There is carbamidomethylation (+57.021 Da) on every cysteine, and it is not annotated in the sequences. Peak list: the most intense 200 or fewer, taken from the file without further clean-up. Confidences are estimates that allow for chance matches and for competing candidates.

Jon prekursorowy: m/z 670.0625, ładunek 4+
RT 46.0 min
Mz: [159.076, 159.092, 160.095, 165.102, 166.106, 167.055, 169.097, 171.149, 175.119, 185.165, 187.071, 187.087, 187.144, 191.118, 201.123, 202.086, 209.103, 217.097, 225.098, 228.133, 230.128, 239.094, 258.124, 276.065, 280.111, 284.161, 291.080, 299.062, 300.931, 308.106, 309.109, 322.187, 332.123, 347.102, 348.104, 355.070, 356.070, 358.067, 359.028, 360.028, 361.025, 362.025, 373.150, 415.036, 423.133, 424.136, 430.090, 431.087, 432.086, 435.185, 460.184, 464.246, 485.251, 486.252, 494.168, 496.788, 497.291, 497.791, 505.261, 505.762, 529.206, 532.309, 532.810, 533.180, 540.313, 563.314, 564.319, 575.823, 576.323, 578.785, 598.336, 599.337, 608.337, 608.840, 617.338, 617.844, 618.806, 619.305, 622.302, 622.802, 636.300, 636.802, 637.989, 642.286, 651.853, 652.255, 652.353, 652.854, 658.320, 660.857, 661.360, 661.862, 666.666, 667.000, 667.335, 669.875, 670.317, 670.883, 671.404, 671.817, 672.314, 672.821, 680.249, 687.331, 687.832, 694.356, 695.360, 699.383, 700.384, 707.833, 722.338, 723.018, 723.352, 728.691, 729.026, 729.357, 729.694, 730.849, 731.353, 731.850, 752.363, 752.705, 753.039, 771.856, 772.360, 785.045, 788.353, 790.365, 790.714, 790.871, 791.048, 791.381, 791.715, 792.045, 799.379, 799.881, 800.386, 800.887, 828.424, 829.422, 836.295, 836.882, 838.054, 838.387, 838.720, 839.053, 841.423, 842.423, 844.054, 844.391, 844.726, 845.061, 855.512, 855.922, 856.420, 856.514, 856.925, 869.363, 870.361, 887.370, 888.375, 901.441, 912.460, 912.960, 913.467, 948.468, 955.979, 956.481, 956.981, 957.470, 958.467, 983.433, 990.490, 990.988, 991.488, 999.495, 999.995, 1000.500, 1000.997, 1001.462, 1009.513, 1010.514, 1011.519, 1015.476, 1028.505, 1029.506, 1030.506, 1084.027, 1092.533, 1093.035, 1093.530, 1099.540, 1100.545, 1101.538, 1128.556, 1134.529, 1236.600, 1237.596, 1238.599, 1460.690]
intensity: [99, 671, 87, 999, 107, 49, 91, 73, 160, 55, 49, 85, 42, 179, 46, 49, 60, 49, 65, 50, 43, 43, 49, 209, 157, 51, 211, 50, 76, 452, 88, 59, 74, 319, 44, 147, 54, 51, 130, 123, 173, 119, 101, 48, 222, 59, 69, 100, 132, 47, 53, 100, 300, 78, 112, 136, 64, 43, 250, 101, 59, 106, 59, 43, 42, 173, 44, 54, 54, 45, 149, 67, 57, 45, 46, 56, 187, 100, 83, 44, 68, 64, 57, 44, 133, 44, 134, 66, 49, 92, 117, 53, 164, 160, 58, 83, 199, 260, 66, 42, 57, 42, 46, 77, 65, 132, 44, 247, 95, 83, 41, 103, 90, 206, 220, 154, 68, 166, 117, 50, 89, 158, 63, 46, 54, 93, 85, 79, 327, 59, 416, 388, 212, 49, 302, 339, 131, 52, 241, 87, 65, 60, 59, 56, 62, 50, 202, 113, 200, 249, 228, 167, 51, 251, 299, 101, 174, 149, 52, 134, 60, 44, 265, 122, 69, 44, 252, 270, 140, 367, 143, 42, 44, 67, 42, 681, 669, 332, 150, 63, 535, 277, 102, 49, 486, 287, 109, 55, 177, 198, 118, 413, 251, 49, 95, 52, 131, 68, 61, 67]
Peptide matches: {"FCDAWSSILHSHHAAEETIYFR": "very strong, 99%"}
PTMs: only the fixed ones
Chemical formula: C121H169N33O35S
Calculated monoisotopic mass: 2676.2180 Da
Intensity explained: 61%
Identified fragments:
  999.495 y17(2+)
  159.092 imm. W
  999.995 y17(2+)+i
  1028.505 y8
  308.106 b2
  791.048 y20(3+)+i
  1099.540 y9
  791.381 y20(3+)+2i
  957.470 y7
  799.881 y13(2+)+i
  1000.500 y17(2+)+2i
  790.714 y20(3+)
  347.102 int CDA
  799.379 y13(2+)
  485.251 y3
  856.420 y14(2+)+i
  1029.506 y8+i
  956.481 y16(2+)+i
  912.460 y15(2+)
  955.979 y16(2+)
  1100.545 y9+i
  855.922 y14(2+)
  844.391 y21(3+)+i
  699.383 y5
  828.424 y6
  844.726 y21(3+)+2i
  423.133 b3
  729.026 y18(3+)+i
  791.715 y20(3+)+3i
  276.065 int CD
  728.691 y18(3+)
  844.054 y21(3+)
  1093.035 y18(2+)+i
  618.806 y10(2+)
  1092.533 y18(2+)
  856.925 y14(2+)+2i
  845.061 y21(3+)+3i
  730.849 y12(2+)
  666.666 y17(3+)
  667.000 y17(3+)+i
  175.119 y1
  280.111 a2
  729.357 y18(3+)+2i
  1000.997 y17(2+)+3i
  598.336 y4
  958.467 y7+i
  956.981 y16(2+)+2i
  1236.600 y10
  800.386 y13(2+)+2i
  912.960 y15(2+)+i
  1093.530 y18(2+)+2i
  731.353 y12(2+)+i
  494.168 b4
  1030.506 y8+2i
  373.150 int DAW
  619.305 y10(2+)+i
  159.076 int DA-28
  700.384 y5+i
  309.109 b2+i
  160.095 imm. W+i
  829.422 y6+i
  486.252 y3+i
  687.331 y11(2+)
  913.467 y15(2+)+2i
  729.694 y18(3+)+3i
  1237.596 y10+i
  990.988 y17-17(2+)
  1460.690 y12
  599.337 y4+i
  687.832 y11(2+)+i
  836.295 b7-18
  225.098 int HS
  1238.599 y10+2i
  209.103 int HA
  322.187 y2
  424.136 b3+i
  667.335 y17(3+)+2i
  1084.027 y18-17(2+)
  460.184 int DAWS
  800.887 y13(2+)+3i
  731.850 y12(2+)+2i
  187.071 int DA
  258.124 int AW
  201.123 int SI
  680.249 b5
  348.104 int CDA+i
  652.255 a5
  990.490 y17-18(2+)
  533.180 int CDAW
  230.128 int AW-28
  991.488 y17-17(2+)+i
  722.338 y12-17(2+)

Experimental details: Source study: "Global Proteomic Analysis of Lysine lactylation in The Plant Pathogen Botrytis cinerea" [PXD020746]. enzyme=trypsin. Spectra were recorded on Q Exactive HF using HCD fragmentation.